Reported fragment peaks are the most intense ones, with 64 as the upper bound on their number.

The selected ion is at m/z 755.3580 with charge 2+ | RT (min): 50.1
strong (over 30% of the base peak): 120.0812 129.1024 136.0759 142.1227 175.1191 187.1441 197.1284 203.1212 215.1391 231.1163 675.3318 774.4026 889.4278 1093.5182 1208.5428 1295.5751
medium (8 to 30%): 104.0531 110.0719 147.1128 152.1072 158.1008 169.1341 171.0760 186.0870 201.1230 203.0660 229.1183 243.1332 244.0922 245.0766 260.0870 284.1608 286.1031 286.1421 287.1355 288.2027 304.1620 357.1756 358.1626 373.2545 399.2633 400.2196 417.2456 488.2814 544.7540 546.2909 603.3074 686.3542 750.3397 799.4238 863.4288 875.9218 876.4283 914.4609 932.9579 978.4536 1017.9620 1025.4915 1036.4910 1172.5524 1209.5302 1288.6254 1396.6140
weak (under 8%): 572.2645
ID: LTSDGFDVEELER, probability 99%
Calculated monoisotopic mass: 1508.6995 Da | Intensity explained: 54% | Backbone bonds with an ion: 12 of 12 | Precursor neutral mass: 1508.701 Da | Order not fixed by the main ion series: none
Fragment ions: immonium F (120.0812), y1 (175.1191), a2 (187.1441), b2-H2O (197.1284), int. VE-CO (201.1230), int. SD (203.0660), b2 (215.1391), int. VE (229.1183), int. EL (243.1332), int. SDG (260.0870), b3-H2O (284.1608), y2-NH3 (287.1355), y2 (304.1620), int. VEE (358.1626), y3-NH3 (400.2196), y3 (417.2456), y4 (546.2909), y5 (675.3318), y6 (774.4026), y7 (889.4278), y8 (1036.4910), y9 (1093.5182), y10 (1208.5428), y11 (1295.5751), y12 (1396.6140)

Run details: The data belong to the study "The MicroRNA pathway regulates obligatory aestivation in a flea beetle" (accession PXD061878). This one is from Psylliodes chrysocephalus. Sample details: material: whole body, adult females (pool of 4). Digestion: trypsin. The peptide ions were fragmented by HCD; the mass spectrometer was Q Exactive.